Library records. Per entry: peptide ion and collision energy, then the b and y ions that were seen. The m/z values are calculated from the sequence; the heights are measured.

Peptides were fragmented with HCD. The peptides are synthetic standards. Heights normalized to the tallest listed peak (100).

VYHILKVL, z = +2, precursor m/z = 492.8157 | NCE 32
400.198:100.0 b3
361.750:93.0 y6(2+)
513.282:43.0 b4
626.366:37.0 b5
132.102:31.0 y1
443.281:27.0 y7(2+)
722.492:24.0 y6
231.170:23.0 y2
472.349:18.0 y4
754.461:18.0 b6
359.265:17.0 y3
427.268:16.0 b7(2+)
377.734:15.0 b6(2+)
585.433:15.0 y5
263.139:9.0 b2
853.529:8.0 b7
885.556:5.0 y7

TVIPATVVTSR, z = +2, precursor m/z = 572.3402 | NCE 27
830.473:100.0 y8
415.740:60.0 y8(2+)
201.123:55.0 b2
472.282:26.0 y9(2+)
314.207:12.0 b3
943.557:11.0 y9
662.383:8.0 y6
733.420:6.0 y7
462.267:4.0 y4
561.336:3.0 y5
363.199:2.0 y3

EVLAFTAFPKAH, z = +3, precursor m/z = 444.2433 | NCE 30
452.262:100.0 y4
459.745:44.0 y8(2+)
599.330:41.0 y5
670.367:41.0 y6
771.415:41.0 y7
386.211:30.0 y7(2+)
495.264:28.0 y9(2+)
156.077:23.0 y1
227.114:15.0 y2
229.118:15.0 b2
300.169:12.0 y5(2+)
551.806:9.0 y10(2+)
918.483:9.0 y8
226.634:7.0 y4(2+)
355.209:7.0 y3
335.687:4.0 y6(2+)
989.520:4.0 y9
413.239:2.0 b4
342.202:1.0 b3
552.808:1.0 b10(2+)
601.340:1.0 y11(2+)

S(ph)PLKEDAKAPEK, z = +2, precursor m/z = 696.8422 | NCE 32
373.208:100.0 y3
1015.542:87.0 y9
613.343:63.0 y11(2+)
887.447:47.0 y8
508.275:37.0 y9(2+)
444.245:34.0 y4
564.817:22.0 y10(2+)
758.404:18.0 y7
378.142:17.0 b3
147.113:12.0 y1
1020.476:7.0 b9
276.155:6.0 y2
1128.626:5.0 y10
623.789:4.0 b11(2+)
750.307:4.0 b6
635.280:3.0 b5
949.439:3.0 b8
265.058:2.0 b2
506.237:2.0 b4
821.344:2.0 b7
559.268:1.0 b10(2+)

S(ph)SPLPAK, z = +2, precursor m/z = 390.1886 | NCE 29
315.203:100.0 y3
263.173:66.0 y5(2+)
525.340:47.0 y5
428.287:30.0 y4
147.113:21.0 y1
612.372:11.0 y6
218.150:9.0 y2

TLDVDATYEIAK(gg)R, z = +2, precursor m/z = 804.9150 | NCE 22
1180.596:100.0 y9
330.166:81.0 b3
893.484:75.0 y6
994.532:64.0 y7
488.294:56.0 y3
730.421:55.0 y5
697.849:52.0 y11(2+)
1065.569:51.0 y8
1279.664:27.0 y10
544.261:26.0 b5
716.346:26.0 b7
429.234:25.0 b4
601.378:25.0 y4
1394.691:25.0 y11
215.139:24.0 b2
640.336:23.0 y10(2+)
175.119:22.0 y1
615.298:22.0 b6
417.257:19.0 y2

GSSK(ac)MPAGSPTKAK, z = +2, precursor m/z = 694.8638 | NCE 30
856.489:100.0 y9
987.529:20.0 y10
402.198:7.0 b4
533.239:7.0 b5
544.345:6.0 y5
688.399:6.0 y7
622.837:4.0 y12(2+)
759.436:4.0 y8
631.377:3.0 y6
147.113:2.0 y1
218.150:2.0 y2
428.748:2.0 y9(2+)
579.321:2.0 y11(2+)
494.268:1.0 y10(2+)

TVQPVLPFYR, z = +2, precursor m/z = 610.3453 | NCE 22
891.509:100.0 y7
329.182:44.0 b3
510.287:32.0 y8(2+)
582.303:31.0 y4
201.123:24.0 b2
1019.567:12.0 y8
446.258:10.0 y7(2+)
695.388:5.0 y5
638.387:3.0 b6
794.456:2.0 y6
525.303:1.0 b5

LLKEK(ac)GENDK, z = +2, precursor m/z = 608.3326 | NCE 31
495.249:100.0 y8(2+)
989.490:57.0 y8
861.395:45.0 y7
551.791:41.0 y9(2+)
562.247:28.0 y5
732.352:23.0 y6
147.113:19.0 y1
227.175:14.0 b2
484.313:12.0 b4
376.183:7.0 y3
1069.552:6.0 b9
262.140:4.0 y2
654.419:4.0 b5

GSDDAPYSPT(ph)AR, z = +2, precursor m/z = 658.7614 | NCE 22
871.371:100.0 y7
446.152:46.0 b5
436.189:15.0 y7(2+)
611.255:13.0 y5
524.223:12.0 y4
375.115:8.0 b4
793.300:7.0 b8
942.408:7.0 y8
246.156:4.0 y2
471.708:4.0 y8(2+)
706.268:4.0 b7
543.205:3.0 b6
774.318:3.0 y6
1057.435:3.0 y9
175.119:2.0 y1
260.088:2.0 b3

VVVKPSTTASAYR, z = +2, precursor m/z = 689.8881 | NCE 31
953.469:100.0 y9
199.144:28.0 b2
541.285:17.0 y10(2+)
1081.564:9.0 y10
298.213:8.0 b3
477.238:7.0 y9(2+)
1180.632:7.0 y11
590.820:6.0 y11(2+)
856.416:4.0 y8
175.119:2.0 y1
640.354:2.0 y12(2+)
668.336:2.0 y6
769.384:2.0 y7
523.360:1.0 b5
567.289:1.0 y5

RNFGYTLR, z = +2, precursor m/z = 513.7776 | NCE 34
175.119:100.0 y1
870.447:43.0 y7
739.352:42.0 b6
638.305:29.0 b5
756.404:26.0 y6
852.436:20.0 b7
609.336:19.0 y5
475.241:17.0 b4
288.203:9.0 y2
389.251:6.0 y3
370.180:5.0 b6(2+)
552.314:5.0 y4
271.151:4.0 b2
418.220:4.0 b3
238.124:2.0 b4(2+)

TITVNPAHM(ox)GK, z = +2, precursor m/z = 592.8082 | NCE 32
656.318:100.0 y6
970.477:69.0 y9
215.139:68.0 b2
770.361:67.0 y7
316.187:39.0 b3
485.742:26.0 y9(2+)
869.430:26.0 y8
488.229:25.0 y4
385.684:20.0 y7(2+)
351.170:17.0 y3
147.113:8.0 y1
328.663:7.0 y6(2+)
559.266:6.0 y5
204.134:5.0 y2
435.219:4.0 y8(2+)
542.284:4.0 y10(2+)
415.255:2.0 b4
529.298:2.0 b5